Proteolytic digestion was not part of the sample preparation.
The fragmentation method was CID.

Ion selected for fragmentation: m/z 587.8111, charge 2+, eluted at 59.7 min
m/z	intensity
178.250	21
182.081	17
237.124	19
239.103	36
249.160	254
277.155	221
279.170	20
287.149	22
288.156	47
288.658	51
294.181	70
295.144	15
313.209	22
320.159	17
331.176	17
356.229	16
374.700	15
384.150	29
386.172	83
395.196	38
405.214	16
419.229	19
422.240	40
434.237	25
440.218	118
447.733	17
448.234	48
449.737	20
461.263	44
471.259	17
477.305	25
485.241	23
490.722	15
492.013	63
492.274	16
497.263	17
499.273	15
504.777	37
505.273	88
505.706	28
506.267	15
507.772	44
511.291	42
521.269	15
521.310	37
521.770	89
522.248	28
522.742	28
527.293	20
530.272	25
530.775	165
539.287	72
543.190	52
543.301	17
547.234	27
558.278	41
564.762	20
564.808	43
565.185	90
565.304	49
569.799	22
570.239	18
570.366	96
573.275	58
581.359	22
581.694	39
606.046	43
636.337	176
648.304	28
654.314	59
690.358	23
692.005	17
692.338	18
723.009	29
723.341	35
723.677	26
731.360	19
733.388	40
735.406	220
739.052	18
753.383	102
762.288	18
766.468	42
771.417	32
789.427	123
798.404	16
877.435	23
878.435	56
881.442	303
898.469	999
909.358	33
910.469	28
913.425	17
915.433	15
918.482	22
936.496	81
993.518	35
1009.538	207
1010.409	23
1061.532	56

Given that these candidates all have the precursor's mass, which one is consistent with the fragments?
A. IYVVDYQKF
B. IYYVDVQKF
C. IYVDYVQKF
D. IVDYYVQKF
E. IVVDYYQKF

B. Ion matches (b and y): 10 for A, 16 for B, 12 for C, 9 for D and 7 for E.

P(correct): 0.99
Assigned peaks:
294.181 → y2
422.240 → y3
521.310 → y4
636.337 → y5
735.406 → y6
898.469 → y7
449.737 → y7++
1061.532 → y8
277.155 → b2
440.218 → b3
539.287 → b4
654.314 → b5
753.383 → b6
881.442 → b7
1009.538 → b8
505.273 → b8++
405.214 → y3-NH3
249.160 → a2
511.291 → a4
356.229 → int(VQK)
471.259 → int(DVQK)